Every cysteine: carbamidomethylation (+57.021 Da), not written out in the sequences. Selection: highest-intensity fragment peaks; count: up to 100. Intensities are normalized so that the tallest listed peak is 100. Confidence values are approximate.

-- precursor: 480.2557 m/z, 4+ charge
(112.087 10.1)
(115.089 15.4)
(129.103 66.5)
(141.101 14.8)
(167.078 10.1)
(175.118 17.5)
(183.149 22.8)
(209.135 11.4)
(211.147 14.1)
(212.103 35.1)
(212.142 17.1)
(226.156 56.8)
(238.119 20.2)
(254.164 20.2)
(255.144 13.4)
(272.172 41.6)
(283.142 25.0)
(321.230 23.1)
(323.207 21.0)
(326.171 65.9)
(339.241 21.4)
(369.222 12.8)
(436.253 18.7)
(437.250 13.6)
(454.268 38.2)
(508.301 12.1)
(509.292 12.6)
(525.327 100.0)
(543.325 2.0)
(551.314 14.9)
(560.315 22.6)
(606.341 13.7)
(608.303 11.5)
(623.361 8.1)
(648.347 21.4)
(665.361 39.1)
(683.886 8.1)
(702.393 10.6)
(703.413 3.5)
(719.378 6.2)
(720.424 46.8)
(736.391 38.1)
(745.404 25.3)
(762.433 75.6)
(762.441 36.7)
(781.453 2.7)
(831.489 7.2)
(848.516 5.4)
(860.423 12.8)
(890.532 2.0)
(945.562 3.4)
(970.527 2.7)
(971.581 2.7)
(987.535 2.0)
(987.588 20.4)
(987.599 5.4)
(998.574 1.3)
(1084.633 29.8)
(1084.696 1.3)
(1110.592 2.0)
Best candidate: KPLDPNAPPKPAS(+79.97)PRPR [very strong, 99%]
Modified residues: phosphorylation on S13
Calculated monoisotopic mass: 1916.9986 Da
Explained intensity: 66%
Bonds covered: 10 of 16
Precursor neutral mass: 1916.994 Da
Residues whose order the peaks leave open: K1-P2, P8-K10, P11-S13, P14-R15
Peak assignments: 112.087 = imm R-NH3; 175.118 = y1; 183.149 = int PL-CO; 211.147 = int PL; 212.103 = int PN; 226.156 = b2; 255.144 = y2-NH3; 272.172 = y2; 283.142 = int PNA; 321.230 = b3-H2O; 323.207 = int PPK; 326.171 = int PLD; 339.241 = b3; 436.253 = b4-H2O; 454.268 = b4; 508.301 = y4-NH3; 525.327 = y4; 551.314 = b5; 608.303 = int PLDPNA; 648.347 = b6-NH3; 665.361 = b6; 683.886 = y13-H3PO4++; 719.378 = b7-NH3; 736.391 = b7; 762.433 = y7-H3PO4; 860.423 = y7; 890.532 = y8-H3PO4; 987.588 = y9-H3PO4; 1084.633 = y10-H3PO4

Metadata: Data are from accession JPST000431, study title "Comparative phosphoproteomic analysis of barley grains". Sample conditions: organism: Hordeum vulgare; material: seed embryo; extract: phosphopeptide enrichment (HAMMOC). The peptides come from proteins digested with trypsin. Acquired on TripleTOF 5600.